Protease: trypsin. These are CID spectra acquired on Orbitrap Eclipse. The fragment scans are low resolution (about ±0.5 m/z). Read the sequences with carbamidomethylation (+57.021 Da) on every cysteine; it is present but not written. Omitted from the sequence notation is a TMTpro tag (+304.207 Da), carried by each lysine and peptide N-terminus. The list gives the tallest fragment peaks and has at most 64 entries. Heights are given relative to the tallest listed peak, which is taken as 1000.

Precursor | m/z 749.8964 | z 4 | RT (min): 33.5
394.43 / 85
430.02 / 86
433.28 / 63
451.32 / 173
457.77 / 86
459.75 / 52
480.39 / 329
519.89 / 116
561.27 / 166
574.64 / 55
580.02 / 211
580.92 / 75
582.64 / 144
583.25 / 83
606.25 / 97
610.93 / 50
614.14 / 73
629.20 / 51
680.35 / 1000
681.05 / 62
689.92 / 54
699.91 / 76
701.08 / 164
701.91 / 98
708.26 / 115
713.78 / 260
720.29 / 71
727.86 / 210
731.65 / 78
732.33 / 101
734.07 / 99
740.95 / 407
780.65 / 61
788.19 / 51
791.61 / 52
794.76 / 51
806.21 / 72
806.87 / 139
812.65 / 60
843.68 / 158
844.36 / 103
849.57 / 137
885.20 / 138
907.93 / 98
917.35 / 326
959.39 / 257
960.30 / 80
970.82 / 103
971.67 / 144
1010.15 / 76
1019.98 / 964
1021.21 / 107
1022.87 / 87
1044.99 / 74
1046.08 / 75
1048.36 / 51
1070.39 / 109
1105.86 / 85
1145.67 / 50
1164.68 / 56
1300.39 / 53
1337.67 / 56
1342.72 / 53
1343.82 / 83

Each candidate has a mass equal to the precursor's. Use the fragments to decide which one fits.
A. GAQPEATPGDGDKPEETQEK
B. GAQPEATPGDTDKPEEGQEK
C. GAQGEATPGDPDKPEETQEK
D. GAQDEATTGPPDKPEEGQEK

Answer: A, GAQPEATPGDGDKPEETQEK. Compare the matched b and y ions: 18 for A, 15 for B, 9 for C and 9 for D.

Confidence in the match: near certain, 99%
Peaks accounted for:
y13 3+: 680.35
y13 2+: 1019.98
b7 2+: 480.39
b13 2+: 917.35
y14 3+: 713.78
b7: 959.39
y2: 580.02
y1: 451.32
b3: 561.27
b12 2+: 701.08
y7 2+: 582.64
y10 2+: 885.20
y3: 708.26
y14 2+: 1070.39
y12 2+: 970.82
b13-H2O 2+: 907.93
y15 2+: 1105.86
b7 iso1: 960.30
y2 iso1: 580.92
y7: 1164.68